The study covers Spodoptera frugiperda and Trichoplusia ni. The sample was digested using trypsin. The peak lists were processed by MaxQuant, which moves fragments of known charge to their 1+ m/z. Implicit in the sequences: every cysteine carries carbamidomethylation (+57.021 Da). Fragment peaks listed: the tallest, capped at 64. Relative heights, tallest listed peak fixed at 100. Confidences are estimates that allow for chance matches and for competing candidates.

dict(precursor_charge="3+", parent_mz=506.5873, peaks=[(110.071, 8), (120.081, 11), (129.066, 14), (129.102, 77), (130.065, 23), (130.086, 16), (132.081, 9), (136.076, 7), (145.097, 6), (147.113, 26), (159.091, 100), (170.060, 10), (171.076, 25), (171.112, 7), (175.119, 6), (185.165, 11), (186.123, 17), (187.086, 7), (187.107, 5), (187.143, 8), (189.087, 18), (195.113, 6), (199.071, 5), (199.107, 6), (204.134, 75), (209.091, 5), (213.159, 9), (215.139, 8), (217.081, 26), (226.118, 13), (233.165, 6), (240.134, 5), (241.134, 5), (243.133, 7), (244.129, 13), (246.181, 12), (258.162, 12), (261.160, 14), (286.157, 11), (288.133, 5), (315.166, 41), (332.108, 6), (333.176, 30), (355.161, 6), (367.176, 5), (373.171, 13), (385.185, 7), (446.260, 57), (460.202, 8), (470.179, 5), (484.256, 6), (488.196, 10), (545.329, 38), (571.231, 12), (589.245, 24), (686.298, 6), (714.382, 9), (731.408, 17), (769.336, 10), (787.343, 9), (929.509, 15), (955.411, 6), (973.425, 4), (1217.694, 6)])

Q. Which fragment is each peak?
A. 129.102 y1-H2O | 130.086 y1-NH3 | 147.113 y1 | 159.091 imm. W | 171.112 internal-PT-CO | 185.165 internal-VL-CO | 186.123 y2-H2O | 187.107 y2-NH3 | 189.087 a2 | 199.071 b2-H2O | 199.107 internal-PT | 204.134 y2 | 213.159 internal-VL | 215.139 internal-LE-CO | 217.081 b2 | 243.133 internal-LE | 244.129 internal-DK | 258.162 internal-WV-CO | 286.157 internal-WV | 288.133 internal-TW | 315.166 y3-H2O | 332.108 b3 | 333.176 y3 | 355.161 internal-DKE-H2O | 367.176 internal-PTW-H2O | 373.171 internal-DKE | 385.185 internal-PTW | 446.260 y4 | 460.202 b4 | 484.256 internal-PTWV | 488.196 internal-DDKE | 545.329 y5 | 571.231 b5-H2O | 589.245 b5 | 686.298 b6 | 714.382 y6-NH3 | 731.408 y6 | 769.336 b7-H2O | 787.343 b7 | 929.509 y8 | 955.411 b8-H2O | 973.425 b8

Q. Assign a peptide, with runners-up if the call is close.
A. TDDKEPTWVLEGK (confidence 0.99)

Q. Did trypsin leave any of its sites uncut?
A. Yes, 1; the enzyme did not cut after K4.

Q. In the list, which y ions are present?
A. y1, y2, y3, y4, y5, y6 and y8.